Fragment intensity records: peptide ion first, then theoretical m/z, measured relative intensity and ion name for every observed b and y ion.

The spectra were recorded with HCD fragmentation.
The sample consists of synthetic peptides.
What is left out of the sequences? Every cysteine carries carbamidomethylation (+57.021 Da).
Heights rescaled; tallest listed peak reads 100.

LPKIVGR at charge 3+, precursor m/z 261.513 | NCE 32
(175.12,55) (y1)
(232.14,37) (y2)
(286.70,6) (y5 2+)
(331.21,50) (y3)
(339.24,7) (b3)
(444.29,100) (y4)
(572.39,68) (y5)

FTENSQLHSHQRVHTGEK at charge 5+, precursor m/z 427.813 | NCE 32
(147.11,69) (y1)
(249.12,19) (b2)
(333.18,27) (y3)
(378.17,7) (b3)
(434.22,44) (y4)
(439.23,50) (y11 3+)
(476.92,28) (y12 3+)
(477.76,21) (y8 2+)
(546.29,42) (y9 2+)
(548.62,35) (y14 3+)
(571.28,23) (y5)
(586.63,36) (y15 3+)
(589.80,100) (y10 2+)
(658.33,93) (y11 2+)
(663.33,13) (y17 3+)
(714.88,50) (y12 2+)
(778.91,14) (y13 2+)
(822.42,12) (y14 2+)

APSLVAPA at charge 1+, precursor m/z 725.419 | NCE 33
(169.10,15) (b2)
(187.11,46) (y2)
(256.13,38) (b3)
(258.14,23) (y3)
(369.21,61) (b4)
(468.28,100) (b5)
(539.32,61) (b6)

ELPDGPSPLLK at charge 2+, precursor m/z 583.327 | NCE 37
(147.11,30) (y1)
(243.13,10) (b2)
(260.20,21) (y2)
(327.71,2) (y6 2+)
(356.22,1) (y7 2+)
(373.28,3) (y3)
(462.26,46) (y9 2+)
(470.33,57) (y4)
(557.37,7) (y5)
(654.42,20) (y6)
(711.44,100) (y7)
(826.47,81) (y8)
(923.52,47) (y9)

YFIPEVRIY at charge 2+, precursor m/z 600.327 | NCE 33
(182.08,1) (y1)
(311.14,51) (b2)
(388.72,23) (y6 2+)
(424.22,1) (b3)
(445.26,2) (y7 2+)
(451.27,1) (y3)
(550.33,15) (y4)
(679.38,5) (y5)
(776.43,100) (y6)
(889.51,14) (y7)
(1036.58,2) (y8)